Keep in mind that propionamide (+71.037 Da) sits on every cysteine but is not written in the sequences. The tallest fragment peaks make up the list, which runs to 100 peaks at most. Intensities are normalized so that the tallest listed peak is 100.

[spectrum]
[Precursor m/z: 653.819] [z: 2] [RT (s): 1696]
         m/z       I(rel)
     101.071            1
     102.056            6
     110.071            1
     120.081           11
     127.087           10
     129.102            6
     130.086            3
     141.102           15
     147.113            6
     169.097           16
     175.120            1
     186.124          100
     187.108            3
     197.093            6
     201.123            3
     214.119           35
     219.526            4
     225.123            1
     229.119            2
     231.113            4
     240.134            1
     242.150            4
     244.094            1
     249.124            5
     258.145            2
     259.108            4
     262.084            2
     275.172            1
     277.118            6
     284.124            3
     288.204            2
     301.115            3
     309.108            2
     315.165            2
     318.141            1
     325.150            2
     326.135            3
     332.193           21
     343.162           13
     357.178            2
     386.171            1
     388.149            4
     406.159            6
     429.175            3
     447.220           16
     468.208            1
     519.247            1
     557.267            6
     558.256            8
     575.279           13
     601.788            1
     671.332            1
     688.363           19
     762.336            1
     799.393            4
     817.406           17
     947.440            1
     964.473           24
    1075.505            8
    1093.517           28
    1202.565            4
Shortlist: {"NVEFEIQDGQK": "near certain"}
PTMs: none | Chemical formula: C56H87N15O21 | Monoisotopic mass: 1305.6201 Da | Intensity explained: 85% | Bond coverage: 9 of 10 | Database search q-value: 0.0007 | Precursor neutral mass: 1305.623 Da | Order taken from the database: N1-V2
Peak annotations:
ion	m/z
a2	186.12
b2	214.12
y9	1093.52
y8	964.47
y3	332.19
y6	688.36
y7	817.41
y4	447.22
b3	343.16
y5	575.28
immonium F	120.08
y5-NH3	558.26
y9-H2O	1075.51
immonium E	102.06
y1-H2O	129.10
internal EF	277.12
y1	147.11
internal EFE	406.16
y5-H2O	557.27
b2-NH3	197.09
internal EF-CO	249.12
internal EF-H2O	259.11
internal EFE-H2O	388.15
y7-H2O	799.39
internal IQ	242.15
b3-NH3	326.14
internal VE-CO	201.12
internal QDG	301.12
internal QDGQ	429.18
y1-NH3	130.09
internal VE	229.12
y2-NH3	258.15
a3	315.17
internal IQD	357.18
b3-H2O	325.15
internal QD	244.09
y8-NH3	947.44
y2	275.17
immonium Q	101.07
internal EFEI	519.25
y6-NH3	671.33

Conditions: The digesting enzyme was trypsin. Instrument = Q Exactive.